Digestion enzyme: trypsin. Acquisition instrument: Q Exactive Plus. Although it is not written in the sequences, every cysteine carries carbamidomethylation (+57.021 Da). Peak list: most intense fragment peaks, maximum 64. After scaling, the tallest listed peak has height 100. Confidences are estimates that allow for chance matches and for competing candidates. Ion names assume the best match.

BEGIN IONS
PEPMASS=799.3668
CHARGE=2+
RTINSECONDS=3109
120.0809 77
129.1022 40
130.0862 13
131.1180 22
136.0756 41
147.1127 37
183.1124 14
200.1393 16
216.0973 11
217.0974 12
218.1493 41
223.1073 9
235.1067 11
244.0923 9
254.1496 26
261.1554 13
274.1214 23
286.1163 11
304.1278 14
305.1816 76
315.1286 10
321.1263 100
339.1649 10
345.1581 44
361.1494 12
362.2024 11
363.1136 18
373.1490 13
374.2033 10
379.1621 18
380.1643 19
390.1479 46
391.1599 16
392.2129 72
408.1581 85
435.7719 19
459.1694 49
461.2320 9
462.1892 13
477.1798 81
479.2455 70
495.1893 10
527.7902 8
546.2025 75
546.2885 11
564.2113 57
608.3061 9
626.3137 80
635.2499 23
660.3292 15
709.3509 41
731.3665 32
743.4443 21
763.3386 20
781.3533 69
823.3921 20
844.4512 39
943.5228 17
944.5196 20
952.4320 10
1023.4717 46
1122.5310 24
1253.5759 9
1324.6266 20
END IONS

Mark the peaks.
y1-H2O (129.1022), y1-NH3 (130.0862), imm Y (136.0756), y1 (147.1127), b2 (274.1214), b3 (345.1581), y3 (362.2024), y6 (709.3509), y7 (823.3921), y8 (952.4320), y9 (1023.4717), y10 (1122.5310), y11 (1253.5759), y12 (1324.6266)

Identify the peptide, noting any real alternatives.
LCAMVAENPSYNTK
Conf.: 0.90
Lower-ranked matches: -

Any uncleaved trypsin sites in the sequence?
No missed cleavages.

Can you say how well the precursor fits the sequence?
With a calculated m/z of 799.3711, the error comes to -5.4 ppm.